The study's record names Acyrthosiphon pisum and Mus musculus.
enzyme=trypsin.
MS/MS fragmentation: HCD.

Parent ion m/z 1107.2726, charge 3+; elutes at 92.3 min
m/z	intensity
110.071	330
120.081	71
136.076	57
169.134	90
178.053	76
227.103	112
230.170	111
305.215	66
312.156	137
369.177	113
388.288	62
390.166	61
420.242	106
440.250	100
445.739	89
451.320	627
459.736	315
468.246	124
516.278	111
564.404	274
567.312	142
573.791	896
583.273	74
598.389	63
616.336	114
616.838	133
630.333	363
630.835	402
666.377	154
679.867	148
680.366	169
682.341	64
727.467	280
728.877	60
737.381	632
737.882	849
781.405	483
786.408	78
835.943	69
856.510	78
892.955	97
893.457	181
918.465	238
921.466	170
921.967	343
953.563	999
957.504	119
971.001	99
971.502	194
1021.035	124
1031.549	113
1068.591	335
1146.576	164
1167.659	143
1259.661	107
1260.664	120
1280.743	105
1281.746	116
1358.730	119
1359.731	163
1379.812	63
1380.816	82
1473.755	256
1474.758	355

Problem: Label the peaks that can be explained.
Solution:
110.07 imm H
120.08 imm F
136.08 imm Y
227.10 int. PE
305.22 cleaved tag
312.16 int. VDP
369.18 int. PVDG
390.17 int. PEY
420.24 b1
451.32 y1
459.74 b5^2+
468.25 int. PVDGV
516.28 b6^2+
564.40 y2
567.31 b2
573.79 b7^2+
630.33 b8^2+
630.84 b8^2+ M+1
666.38 b3
679.87 b9^2+
680.37 b9^2+ M+1
727.47 y3
737.38 b10^2+
737.88 b10^2+ M+1
781.41 b4
856.51 y4
892.96 b13^2+
893.46 b13^2+ M+1
918.47 b5
921.47 b14^2+
921.97 b14^2+ M+1
953.56 y5
971.00 b15^2+
971.50 b15^2+ M+1
1031.55 b6
1068.59 y6
1146.58 b7
1167.66 y7
1259.66 b8
1260.66 b8 M+1
1280.74 y8
1281.75 y8 M+1
1358.73 b9
1359.73 b9 M+1
1379.81 y9
1380.82 y9 M+1
1473.76 b10
1474.76 b10 M+1

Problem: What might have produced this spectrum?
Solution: (tmtpro)-DFVDHIDLVDPVDGVVLVDPEYLK(tmtpro) - very strong

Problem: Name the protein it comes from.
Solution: Beta-arrestin-1 (Arrb1, Q8BWG8, Mus musculus), residues 26 to 49.